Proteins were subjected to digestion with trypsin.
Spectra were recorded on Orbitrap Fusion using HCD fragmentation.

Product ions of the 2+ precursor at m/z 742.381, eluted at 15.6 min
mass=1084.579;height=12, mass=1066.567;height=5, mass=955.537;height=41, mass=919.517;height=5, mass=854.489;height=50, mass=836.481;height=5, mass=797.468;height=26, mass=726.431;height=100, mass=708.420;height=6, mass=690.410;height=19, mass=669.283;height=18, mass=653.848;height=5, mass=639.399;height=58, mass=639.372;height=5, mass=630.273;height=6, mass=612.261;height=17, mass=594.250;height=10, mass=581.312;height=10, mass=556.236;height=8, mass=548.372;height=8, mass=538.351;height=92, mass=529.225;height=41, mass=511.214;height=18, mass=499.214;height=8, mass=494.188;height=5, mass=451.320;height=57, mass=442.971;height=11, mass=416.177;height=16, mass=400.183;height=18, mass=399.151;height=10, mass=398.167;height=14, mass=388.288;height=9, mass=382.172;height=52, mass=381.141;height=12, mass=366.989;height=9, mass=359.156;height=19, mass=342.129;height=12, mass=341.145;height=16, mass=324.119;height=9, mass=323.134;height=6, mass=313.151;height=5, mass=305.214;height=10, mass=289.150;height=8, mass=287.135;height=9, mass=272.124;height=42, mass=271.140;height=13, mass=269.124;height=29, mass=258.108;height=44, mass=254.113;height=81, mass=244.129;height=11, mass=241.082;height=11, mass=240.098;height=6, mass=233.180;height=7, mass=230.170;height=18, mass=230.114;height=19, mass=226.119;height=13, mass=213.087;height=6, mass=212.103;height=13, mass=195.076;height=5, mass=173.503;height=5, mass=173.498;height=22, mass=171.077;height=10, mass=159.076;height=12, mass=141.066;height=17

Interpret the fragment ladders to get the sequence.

For precursor m/z 742.381 and charge 2+: neutral mass 1482.747 Da.

Series: y; read from: C-terminus; start: water plus a proton (19.018):
y1 451.320: +432.302 = K(+304.21)
y2 538.351: +87.031 = S
y3 639.399: +101.048 = T
y4 726.431: +87.032 = S
y5 797.468: +71.037 = A
y6 854.489: +57.021 = G
y7 955.537: +101.048 = T
y8 1084.579: +129.042 = E
Whole peptide (MH+) minus the last y ion: 399.18 = a gap that this step does not resolve

The b-ion series, read from the N-terminus, with a start of 1.007 (one proton):
b? 171.077: +170.070 = a gap that this step does not resolve
b? 272.124: +101.047 = T
b? 400.183: +128.059 = Q
b? 529.225: +129.042 = E
b? 630.273: +101.048 = T

From these steps alone: <gap 170.070>TQETGASTSK[TMTpro].

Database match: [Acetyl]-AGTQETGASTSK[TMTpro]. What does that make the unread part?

170.070: [Acetyl]-AG, 170.069 by calculation
The whole peptide comes to 1482.749 Da, against 1482.747 measured.

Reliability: confident, 99%
Matched peaks:
  141.066 int GT-H2O
  159.076 int GT
  171.077 b2
  212.103 int TQ-H2O
  230.114 int TQ
  240.098 int QE-H2O
  244.129 a3
  254.113 b3-H2O
  258.108 int QE
  269.124 int GTQ-H2O
  272.124 b3
  287.135 int GTQ
  305.214 tag ion
  341.145 int TQE-H2O
  359.156 int TQE
  382.172 b4-H2O
  400.183 b4
  416.177 int GTQE
  451.320 y1
  511.214 b5-H2O
  529.225 b5
  538.351 y2
  612.261 b6-H2O
  630.273 b6
  639.399 y3
  669.283 b7-H2O
  708.420 y4-H2O
  726.431 y4
  797.468 y5
  836.481 y6-H2O
  854.489 y6
  955.537 y7
  1066.567 y8-H2O
  1084.579 y8